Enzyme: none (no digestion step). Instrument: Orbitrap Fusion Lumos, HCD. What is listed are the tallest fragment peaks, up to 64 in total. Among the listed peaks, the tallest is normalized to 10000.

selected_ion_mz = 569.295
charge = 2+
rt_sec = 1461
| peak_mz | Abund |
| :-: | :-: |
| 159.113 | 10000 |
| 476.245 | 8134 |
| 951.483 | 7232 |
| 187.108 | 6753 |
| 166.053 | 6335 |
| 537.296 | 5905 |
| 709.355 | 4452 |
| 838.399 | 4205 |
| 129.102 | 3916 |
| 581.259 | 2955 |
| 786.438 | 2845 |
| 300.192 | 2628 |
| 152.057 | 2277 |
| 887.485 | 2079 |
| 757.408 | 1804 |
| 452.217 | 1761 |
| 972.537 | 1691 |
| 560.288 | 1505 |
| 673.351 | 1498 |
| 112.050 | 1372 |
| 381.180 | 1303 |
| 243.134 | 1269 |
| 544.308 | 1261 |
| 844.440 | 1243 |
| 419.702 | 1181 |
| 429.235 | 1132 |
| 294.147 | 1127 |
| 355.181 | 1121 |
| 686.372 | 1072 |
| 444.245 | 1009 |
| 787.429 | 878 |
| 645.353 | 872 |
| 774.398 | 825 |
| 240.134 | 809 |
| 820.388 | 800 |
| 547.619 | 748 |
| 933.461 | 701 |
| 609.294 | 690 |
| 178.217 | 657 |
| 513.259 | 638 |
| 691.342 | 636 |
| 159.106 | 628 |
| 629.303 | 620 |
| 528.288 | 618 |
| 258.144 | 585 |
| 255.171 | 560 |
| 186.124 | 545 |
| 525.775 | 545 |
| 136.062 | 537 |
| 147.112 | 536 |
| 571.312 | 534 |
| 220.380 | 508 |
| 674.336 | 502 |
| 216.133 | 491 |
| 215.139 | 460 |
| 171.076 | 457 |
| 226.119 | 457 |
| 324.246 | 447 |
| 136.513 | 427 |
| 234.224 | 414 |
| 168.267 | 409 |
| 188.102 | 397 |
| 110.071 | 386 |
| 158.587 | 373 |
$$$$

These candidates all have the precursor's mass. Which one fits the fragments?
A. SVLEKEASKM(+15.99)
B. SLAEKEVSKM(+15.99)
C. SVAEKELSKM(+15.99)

Candidate A, SVLEKEASKM(+15.99).

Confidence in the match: secure
Peak identities:
- 159.113: a2
- 166.053: y1
- 187.108: b2
- 215.139: internal LE-CO
- 216.133: internal SK
- 240.134: internal EK-H2O
- 243.134: internal LE
- 258.144: internal EK
- 294.147: y2
- 300.192: b3
- 355.181: y6 2+
- 381.180: y3
- 419.702: y7 2+
- 429.235: b4
- 444.245: y8-CH4SO 2+
- 452.217: y4
- 476.245: y8 2+
- 525.775: y9 2+
- 537.296: precursor-CH4SO 2+
- 560.288: precursor-H2O 2+
- 581.259: y5
- 645.353: y6-CH4SO
- 686.372: b6
- 691.342: y6-H2O
- 709.355: y6
- 757.408: b7
- 774.398: y7-CH4SO
- 820.388: y7-H2O
- 838.399: y7
- 844.440: b8
- 887.485: y8-CH4SO
- 951.483: y8
- 972.537: b9